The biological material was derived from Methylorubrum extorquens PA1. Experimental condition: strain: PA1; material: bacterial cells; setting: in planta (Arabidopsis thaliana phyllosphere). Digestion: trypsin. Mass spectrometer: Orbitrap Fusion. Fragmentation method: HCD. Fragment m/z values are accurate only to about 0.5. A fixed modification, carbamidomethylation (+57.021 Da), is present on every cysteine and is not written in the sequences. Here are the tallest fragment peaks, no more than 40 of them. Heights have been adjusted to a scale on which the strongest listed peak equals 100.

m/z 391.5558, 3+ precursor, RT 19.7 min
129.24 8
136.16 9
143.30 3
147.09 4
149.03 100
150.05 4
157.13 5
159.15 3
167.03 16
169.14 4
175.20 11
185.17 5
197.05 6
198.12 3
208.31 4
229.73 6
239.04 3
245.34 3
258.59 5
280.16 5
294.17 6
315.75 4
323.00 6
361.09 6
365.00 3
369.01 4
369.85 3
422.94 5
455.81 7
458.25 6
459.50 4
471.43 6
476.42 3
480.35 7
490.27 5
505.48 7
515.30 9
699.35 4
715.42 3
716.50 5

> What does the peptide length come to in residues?
Length: 11 residues.

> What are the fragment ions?
175.20 y1 +R; 458.25 y4 +PVS; 515.30 y5 +G; 455.81 y9++; 505.48 y10++ +V; 490.27 b4; 715.42 b7 +PAG; 157.13 y1-H2O; 136.16 imm Y

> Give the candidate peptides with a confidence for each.
YVRAPAGPVSR [confident]